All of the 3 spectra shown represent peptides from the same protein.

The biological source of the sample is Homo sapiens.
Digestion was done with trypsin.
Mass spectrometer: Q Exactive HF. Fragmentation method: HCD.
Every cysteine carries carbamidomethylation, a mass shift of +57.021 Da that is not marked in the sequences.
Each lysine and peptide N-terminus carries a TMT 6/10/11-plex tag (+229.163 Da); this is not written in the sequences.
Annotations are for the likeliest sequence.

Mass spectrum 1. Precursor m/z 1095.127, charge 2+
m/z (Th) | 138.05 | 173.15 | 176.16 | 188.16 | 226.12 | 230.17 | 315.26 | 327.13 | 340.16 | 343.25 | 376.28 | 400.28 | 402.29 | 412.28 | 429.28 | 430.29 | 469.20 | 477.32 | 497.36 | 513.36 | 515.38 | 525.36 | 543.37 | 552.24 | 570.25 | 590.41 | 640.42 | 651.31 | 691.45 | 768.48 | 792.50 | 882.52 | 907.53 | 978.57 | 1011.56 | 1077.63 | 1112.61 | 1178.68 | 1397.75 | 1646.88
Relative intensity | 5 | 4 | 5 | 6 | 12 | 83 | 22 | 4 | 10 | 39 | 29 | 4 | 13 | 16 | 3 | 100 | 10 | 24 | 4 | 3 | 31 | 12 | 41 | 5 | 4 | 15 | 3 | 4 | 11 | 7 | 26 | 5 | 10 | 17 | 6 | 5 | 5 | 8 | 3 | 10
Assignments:
ion	m/z
y1 +K	376.28
y2 +T	477.32
y3 +L	590.41
y4 +T	691.45
y5 +T	792.50
y6 +D	907.53
y7 +A	978.57
y8 +V	1077.63
y9 +T	1178.68
y13	1646.88
b1 +L	343.25
b2 +S	430.29
b3 +L	543.37
b4 +P	640.42
b5 +Q	768.48
b6 +N	882.52
b7 +E	1011.56
b8 +T	1112.61
b11 +VAD	1397.75
b2-H2O	412.28
b3-H2O	525.36
a1	315.26
a2	402.29
a3	515.38
internal PQ	226.12
internal PQN	340.16
internal PQNE	469.20
internal PQNET	570.25
tag ion	230.17
Plausible peptides:
  LSLPQNETVADTTLTK, probability 0.99

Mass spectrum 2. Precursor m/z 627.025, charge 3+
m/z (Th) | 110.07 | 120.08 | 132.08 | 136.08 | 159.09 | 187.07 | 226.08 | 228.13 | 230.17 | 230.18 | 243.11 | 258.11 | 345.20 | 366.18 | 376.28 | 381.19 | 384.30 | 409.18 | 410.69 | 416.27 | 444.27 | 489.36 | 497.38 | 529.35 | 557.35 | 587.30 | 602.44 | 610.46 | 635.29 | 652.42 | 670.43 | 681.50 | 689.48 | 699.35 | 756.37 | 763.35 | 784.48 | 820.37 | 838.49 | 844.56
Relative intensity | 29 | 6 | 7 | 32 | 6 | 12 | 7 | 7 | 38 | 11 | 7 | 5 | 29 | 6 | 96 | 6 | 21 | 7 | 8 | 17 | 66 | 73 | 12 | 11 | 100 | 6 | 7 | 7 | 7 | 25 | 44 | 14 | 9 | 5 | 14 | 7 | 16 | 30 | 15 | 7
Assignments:
ion	m/z
y1 +K	376.28
y2 +I	489.36
y3 +Y	652.42
y5 +GE	838.49
b1 +D	345.20
b2 +V	444.27
b3 +I	557.35
b4 +I	670.43
b5 +N	784.48
a2	416.27
a3	529.35
internal EG	187.07
internal IN	228.13
internal NQ	243.11
internal QE	258.11
Imm-Y	136.08
tag ion	230.17
Plausible peptides:
  DVIINQEGEYIK, probability 0.99

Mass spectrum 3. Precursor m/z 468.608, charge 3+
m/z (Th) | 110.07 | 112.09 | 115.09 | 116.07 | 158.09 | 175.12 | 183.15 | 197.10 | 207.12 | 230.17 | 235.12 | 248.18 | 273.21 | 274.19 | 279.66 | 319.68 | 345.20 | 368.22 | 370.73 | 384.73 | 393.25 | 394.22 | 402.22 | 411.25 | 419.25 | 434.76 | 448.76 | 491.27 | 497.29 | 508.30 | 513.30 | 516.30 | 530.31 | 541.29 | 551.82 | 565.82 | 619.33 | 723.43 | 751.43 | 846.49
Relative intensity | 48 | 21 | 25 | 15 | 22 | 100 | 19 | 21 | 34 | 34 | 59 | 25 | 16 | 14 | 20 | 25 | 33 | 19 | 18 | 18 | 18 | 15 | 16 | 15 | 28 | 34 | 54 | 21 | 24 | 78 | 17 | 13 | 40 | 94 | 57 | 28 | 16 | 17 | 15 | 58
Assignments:
ion	m/z
y1 +R	175.12
y2 +V	274.19
y3 +H	411.25
y4 +P	508.30
y7 +PLQ	846.49
y9++ +GR	530.31
b1 +D	345.20
b2 +G	402.22
b3++ +R	279.66
b5++ +PL	384.73
b6++ +Q	448.76
b7++ +P	497.29
b8++ +H	565.82
y1-NH3	158.09
y3-NH3	394.22
y4-NH3	491.27
y5-NH3	619.33
b3-NH3	541.29
b4-NH3++	319.68
b5-NH3	751.43
internal PH-CO	207.12
internal PH	235.12
Imm-H	110.07
Imm-R-NH3	112.09
tag ion	230.17
Plausible peptides:
  DGRPLQPHVR, probability 0.99

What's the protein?
Echinoderm microtubule-associated protein-like 4 (EML4, Q9HC35).

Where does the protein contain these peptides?
DVIINQEGEYIK (217-228), DGRPLQPHVR (335-344), LSLPQNETVADTTLTK (868-883).

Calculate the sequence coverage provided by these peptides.
Of the 981 residues in the protein, the peptides cover 38, or 4%.